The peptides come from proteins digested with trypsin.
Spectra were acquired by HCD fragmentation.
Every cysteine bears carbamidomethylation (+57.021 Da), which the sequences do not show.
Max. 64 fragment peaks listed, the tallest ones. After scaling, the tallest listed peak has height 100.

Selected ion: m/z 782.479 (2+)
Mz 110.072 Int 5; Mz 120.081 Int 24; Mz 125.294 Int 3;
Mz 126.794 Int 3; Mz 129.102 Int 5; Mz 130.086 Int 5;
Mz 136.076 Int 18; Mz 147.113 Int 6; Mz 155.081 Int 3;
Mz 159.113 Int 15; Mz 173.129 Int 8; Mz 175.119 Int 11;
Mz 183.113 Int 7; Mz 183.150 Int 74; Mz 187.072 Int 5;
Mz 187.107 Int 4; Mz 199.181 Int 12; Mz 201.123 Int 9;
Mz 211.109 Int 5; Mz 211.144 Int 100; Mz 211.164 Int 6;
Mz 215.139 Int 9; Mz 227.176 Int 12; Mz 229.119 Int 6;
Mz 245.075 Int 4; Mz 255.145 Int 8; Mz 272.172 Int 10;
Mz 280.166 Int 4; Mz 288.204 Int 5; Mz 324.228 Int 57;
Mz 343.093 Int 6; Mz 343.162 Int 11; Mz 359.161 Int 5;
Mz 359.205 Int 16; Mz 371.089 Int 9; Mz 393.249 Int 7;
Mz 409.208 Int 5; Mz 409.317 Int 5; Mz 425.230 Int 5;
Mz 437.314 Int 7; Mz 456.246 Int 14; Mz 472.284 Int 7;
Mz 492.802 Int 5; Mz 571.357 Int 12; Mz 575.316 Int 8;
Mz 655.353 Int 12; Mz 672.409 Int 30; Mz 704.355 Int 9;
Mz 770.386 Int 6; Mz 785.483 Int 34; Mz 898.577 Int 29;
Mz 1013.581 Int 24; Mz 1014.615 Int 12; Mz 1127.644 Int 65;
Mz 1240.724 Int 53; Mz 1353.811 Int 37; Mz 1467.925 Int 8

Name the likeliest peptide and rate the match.
PLLLNDLLTVLSPR
Probability: 0.99

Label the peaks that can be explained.
y1	175.119
y2	272.172
y3	359.205
y4	472.284
y5	571.357
y6	672.409
y7	785.483
y7^2	393.249
y8	898.577
y10	1127.644
y11	1240.724
y12	1353.811
b2	211.144
b3	324.228
b4	437.314
y2-17	255.145
a2	183.150
a4	409.317
int(TV-28)	173.129
int(TV-18)	183.113
int(LL-28)	199.181
int(TV)	201.123
int(LT)	215.139
int(LL)	227.176
int(DL)	229.119
int(LND)	343.162
int(LLND)	456.246

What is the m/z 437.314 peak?
That's b4 at m/z 437.314, in other words the first 4 residues (PLLL), charge 1+.

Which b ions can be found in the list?
b2, b3 and b4.

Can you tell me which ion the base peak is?
The annotation at m/z 211.144 is b2, which stands for the first 2 residues (PL), charge 1+.